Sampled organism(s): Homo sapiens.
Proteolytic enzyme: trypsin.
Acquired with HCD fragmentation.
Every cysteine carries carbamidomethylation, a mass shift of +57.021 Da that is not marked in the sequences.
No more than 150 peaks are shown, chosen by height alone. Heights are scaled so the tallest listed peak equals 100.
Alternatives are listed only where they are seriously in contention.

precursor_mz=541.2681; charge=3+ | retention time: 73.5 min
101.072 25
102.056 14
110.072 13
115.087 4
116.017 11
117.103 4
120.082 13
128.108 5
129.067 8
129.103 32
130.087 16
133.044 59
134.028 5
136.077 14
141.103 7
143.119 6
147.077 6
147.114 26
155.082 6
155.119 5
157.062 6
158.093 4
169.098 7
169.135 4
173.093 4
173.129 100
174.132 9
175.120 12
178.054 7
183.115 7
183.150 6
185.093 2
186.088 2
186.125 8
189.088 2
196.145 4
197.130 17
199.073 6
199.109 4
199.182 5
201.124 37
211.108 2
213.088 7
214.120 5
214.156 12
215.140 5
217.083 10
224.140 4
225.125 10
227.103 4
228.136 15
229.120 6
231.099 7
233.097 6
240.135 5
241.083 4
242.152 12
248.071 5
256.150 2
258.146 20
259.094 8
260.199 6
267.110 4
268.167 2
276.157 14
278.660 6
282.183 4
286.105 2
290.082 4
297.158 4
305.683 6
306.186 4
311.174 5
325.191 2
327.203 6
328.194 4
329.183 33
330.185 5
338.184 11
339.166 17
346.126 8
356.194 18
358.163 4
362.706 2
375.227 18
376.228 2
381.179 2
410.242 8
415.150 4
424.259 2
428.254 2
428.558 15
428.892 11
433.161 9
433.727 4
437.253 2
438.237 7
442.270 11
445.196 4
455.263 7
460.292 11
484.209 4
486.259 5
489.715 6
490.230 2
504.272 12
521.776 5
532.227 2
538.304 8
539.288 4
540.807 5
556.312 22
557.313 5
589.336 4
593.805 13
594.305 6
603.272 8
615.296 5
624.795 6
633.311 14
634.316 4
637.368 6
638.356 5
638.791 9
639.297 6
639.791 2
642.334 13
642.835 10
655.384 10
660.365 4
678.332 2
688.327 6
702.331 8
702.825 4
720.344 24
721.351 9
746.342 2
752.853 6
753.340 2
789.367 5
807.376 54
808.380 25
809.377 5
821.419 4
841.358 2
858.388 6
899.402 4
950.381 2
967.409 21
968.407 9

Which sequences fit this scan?
TVQLNVCSSEEVEK - 0.99

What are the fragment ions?
| m/z | ion |
|---|---|
| 147.114 | y1 |
| 276.157 | y2 |
| 375.227 | y3 |
| 504.272 | y4 |
| 633.311 | y5 |
| 720.344 | y6 |
| 807.376 | y7 |
| 967.409 | y8 |
| 484.209 | y8^2 |
| 201.124 | b2 |
| 329.183 | b3 |
| 442.270 | b4 |
| 556.312 | b5 |
| 655.384 | b6 |
| 129.103 | y1-18 |
| 130.087 | y1-17 |
| 258.146 | y2-18 |
| 486.259 | y4-18 |
| 615.296 | y5-18 |
| 702.331 | y6-18 |
| 789.367 | y7-18 |
| 950.381 | y8-17 |
| 638.791 | y11-17^2 |
| 183.115 | b2-18 |
| 311.174 | b3-18 |
| 424.259 | b4-18 |
| 538.304 | b5-18 |
| 539.288 | b5-17 |
| 637.368 | b6-18 |
| 638.356 | b6-17 |
| 173.129 | a2 |
| 186.125 | internal NV-28 |
| 189.088 | internal SE-28 |
| 199.073 | internal SE-18 |
| 211.108 | internal EV-18 |
| 214.120 | internal NV |
| 214.156 | internal QL-28 |
| 217.083 | internal SE |
| 228.136 | internal VQ |
| 229.120 | internal EV |
| 231.099 | internal EE-28 |
| 241.083 | internal EE-18 |
| 242.152 | internal QL |
| 248.071 | internal CS |
| 259.094 | internal EE |
| 327.203 | internal LNV |
| 346.126 | internal SEE |
| 356.194 | internal QLN |
| 358.163 | internal EEV |
| 433.161 | internal SSEE |
| 445.196 | internal SEEV |
| 455.263 | internal VQLN |
| 101.072 | immonium Q |
| 102.056 | immonium E |
| 133.044 | immonium C(cam) |
| 174.132 | a2 M+1 |
| 330.185 | b3 M+1 |
| 376.228 | y3 M+1 |
| 557.313 | b5 M+1 |
| 634.316 | y5 M+1 |
| 639.297 | y11-17^2 M+1 |
| 721.351 | y6 M+1 |
| 808.380 | y7 M+1 |
| 809.377 | y7 M+2 |
| 968.407 | y8 M+1 |

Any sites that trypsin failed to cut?
No site was missed.

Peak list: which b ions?
b2, b3, b4, b5 and b6.